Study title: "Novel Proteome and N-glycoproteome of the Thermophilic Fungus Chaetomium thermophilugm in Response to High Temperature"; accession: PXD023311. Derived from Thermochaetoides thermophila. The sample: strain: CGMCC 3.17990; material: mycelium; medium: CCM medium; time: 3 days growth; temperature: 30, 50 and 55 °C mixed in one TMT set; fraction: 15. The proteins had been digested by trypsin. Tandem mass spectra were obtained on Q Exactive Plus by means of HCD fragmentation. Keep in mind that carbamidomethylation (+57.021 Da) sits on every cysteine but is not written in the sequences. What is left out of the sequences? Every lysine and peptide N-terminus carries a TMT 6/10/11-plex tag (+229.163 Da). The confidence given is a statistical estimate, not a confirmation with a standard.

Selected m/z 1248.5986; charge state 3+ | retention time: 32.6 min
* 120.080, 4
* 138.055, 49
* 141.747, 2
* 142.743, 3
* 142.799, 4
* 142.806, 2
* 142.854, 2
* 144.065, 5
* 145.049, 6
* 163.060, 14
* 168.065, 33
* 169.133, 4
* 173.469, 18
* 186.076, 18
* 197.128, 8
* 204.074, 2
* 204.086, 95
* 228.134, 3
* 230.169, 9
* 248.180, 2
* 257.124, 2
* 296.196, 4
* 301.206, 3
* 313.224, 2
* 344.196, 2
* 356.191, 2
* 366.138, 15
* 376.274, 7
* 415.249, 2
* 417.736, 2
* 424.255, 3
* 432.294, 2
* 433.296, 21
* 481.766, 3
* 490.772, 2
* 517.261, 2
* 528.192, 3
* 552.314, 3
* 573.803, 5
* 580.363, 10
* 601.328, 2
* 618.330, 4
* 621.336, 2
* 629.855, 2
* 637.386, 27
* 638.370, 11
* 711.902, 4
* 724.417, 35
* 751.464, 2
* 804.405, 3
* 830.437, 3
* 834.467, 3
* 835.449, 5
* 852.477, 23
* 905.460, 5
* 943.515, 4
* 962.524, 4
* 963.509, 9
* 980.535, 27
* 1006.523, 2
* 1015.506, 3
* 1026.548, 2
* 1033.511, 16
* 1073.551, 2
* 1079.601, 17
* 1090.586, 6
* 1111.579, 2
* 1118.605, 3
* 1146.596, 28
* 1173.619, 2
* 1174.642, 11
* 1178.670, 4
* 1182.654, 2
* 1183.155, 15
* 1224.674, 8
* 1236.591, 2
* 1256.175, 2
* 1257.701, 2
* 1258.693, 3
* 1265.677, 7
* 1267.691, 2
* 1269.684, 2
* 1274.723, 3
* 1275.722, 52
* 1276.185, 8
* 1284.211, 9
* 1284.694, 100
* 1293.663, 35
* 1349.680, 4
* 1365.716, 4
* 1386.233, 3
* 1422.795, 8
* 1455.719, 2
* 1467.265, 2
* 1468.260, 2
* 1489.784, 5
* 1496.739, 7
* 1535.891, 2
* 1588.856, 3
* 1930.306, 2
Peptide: AN(+1378.48)WTQLFPVVQQSGFGK
Chance of being right: 90%
Not ruled out: -
Precursor mass error: -0.4 ppm
Share of listed intensity explained: 73%
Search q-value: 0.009
Protein's organism: Chaetomium thermophilum
Marked peaks:
ion	m/z
immonium F	120.080
ox HexNAc fragment	138.055
ox HexNAc fragment	144.065
ox HexNAc-2H2O	168.065
int. PV-28	169.133
ox HexNAc-H2O	186.076
int. PV	197.128
ox HexNAc	204.086
int. VQ	228.134
whole tag	230.169
int. QQ	257.124
int. PVV	296.196
b1	301.206
int. FPV	344.196
int. VQQ	356.191
ox HexHexNAc	366.138
y1	376.274
b2	415.249
y6-18^2	417.736
int. PVVQ	424.255
y2	433.296
y7-18^2	481.766
y7^2	490.772
ox Hex2HexNAc	528.192
int. PVVQQ	552.314
y3	580.363
b3	601.328
y10-17^2	629.855
y4	637.386
y10^2	638.370
y11^2	711.902
y5	724.417
b5	830.437
y6-18	834.467
y6-17	835.449
y6	852.477
b6	943.515
y7-18	962.524
y7-17	963.509
y7	980.535
b7-17	1073.551
y8	1079.601
b7	1090.586
y9	1178.670
Y0^2	1183.155
y10-18	1257.701
y10-17	1258.693
b9-17	1269.684
y10	1275.722
Y1^2	1284.694
Y2^2	1386.233
y11	1422.795
Y3^2	1467.265